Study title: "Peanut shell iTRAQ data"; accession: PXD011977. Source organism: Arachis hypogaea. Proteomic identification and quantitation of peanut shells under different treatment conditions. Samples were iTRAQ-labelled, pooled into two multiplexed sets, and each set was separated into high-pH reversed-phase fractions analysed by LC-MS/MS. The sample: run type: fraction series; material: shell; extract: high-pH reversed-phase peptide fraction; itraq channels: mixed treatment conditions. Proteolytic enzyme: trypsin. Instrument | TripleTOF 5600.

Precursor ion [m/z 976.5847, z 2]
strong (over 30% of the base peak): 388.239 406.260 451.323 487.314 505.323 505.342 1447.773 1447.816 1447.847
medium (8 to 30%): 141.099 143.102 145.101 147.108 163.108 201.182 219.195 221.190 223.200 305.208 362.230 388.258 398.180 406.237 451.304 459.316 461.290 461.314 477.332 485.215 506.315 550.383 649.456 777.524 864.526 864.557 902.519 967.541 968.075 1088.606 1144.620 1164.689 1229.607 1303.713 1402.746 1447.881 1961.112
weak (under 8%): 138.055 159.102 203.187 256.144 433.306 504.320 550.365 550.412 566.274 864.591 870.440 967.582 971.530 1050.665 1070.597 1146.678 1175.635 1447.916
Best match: [iTRAQ8plex]-TVPWNSVSGAVVK[iTRAQ8plex] (prob. 0.99)
Mods: an iTRAQ 8-plex tag on the N-terminus and an iTRAQ 8-plex tag on K13 | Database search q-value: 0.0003 | Neutral mass: 1951.155 Da | Order not fixed by the main ion series: P3-W4, S6-V7, G9-A10
Peak labels: {"398.180": "internal PWN", "406.260": "b1", "433.306": "y1-H2O", "451.323": "y1", "477.332": "a2", "485.215": "internal PWNS", "487.314": "b2-H2O", "505.323": "b2", "550.383": "y2", "649.456": "y3", "777.524": "y5", "864.557": "y6", "902.519": "b5", "967.582": "p-H2O++", "968.075": "p-NH3++", "971.530": "b6-H2O", "1050.665": "y8", "1070.597": "b7-H2O", "1088.606": "b7", "1146.678": "y9-H2O", "1164.689": "y9", "1175.635": "b8", "1303.713": "b10", "1402.746": "b11", "1447.816": "y11"}